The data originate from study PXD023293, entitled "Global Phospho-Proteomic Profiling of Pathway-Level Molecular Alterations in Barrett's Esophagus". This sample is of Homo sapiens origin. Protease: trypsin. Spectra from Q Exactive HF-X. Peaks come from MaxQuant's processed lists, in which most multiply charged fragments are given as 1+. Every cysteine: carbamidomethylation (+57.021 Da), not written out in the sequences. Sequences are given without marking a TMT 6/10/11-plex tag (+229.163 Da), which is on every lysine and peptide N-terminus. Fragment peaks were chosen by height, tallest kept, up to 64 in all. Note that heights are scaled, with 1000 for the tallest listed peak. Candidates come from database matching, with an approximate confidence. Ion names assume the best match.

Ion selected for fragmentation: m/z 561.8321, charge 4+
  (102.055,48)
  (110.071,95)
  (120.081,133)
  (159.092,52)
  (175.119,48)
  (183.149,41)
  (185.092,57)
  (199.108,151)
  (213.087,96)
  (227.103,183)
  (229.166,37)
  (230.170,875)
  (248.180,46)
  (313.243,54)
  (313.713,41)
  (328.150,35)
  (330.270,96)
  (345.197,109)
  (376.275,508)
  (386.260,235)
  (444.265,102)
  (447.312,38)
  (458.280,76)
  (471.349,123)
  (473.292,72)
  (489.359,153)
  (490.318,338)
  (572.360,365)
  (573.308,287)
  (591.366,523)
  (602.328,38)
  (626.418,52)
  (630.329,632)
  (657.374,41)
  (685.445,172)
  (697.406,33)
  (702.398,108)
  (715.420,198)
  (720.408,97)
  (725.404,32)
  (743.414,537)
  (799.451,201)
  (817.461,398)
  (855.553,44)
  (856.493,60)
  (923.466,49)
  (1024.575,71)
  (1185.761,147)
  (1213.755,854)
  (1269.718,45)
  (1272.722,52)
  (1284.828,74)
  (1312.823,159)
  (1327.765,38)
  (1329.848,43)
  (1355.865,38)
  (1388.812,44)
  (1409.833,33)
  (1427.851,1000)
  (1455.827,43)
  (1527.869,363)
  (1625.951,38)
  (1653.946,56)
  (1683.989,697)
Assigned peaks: y1 +K (376.275) | y2 +N (490.318) | y3 +T (591.366) | y4 +E (720.408) | y5 +P (817.461) | y8 +KVD (1388.812) | b1 +D (345.197) | b2 +L (458.280) | b3 +D (573.308) | b4 +G (630.329) | b5 +L (743.414) | b6 +I (856.493) | b7 +K (1213.755) | b8 +V (1312.823) | b9 +D (1427.851) | b11 +PE (1653.946) | y2-NH3 (473.292) | y4-H2O (702.398) | y5-H2O (799.451) | b5-H2O (725.404) | b9-H2O (1409.833) | a5 (715.420) | a7 (1185.761) | a8 (1284.828) | a11 (1625.951) | int. DP-CO (185.092) | int. PE-CO (199.108) | int. DP (213.087) | int. PE (227.103) | int. PET (328.150) | int. IK (471.349) | int. KVD (572.360) | int. IKVD (685.445) | imm(E) (102.055) | cleaved tag (230.170)
Call: DLDGLIKVDPETNK
Confidence: 0.99
Mods: only the fixed ones
Elemental formula: C91[13C]12H173N20[15N]3O31
Monoisotopic mass: 2243.2981 Da
Matched intensity: 76%
Bond coverage: 13 of 13
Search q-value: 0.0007
Protein match: Sciellin (SCEL, O95171)
Species: Homo sapiens
Order taken from the database: none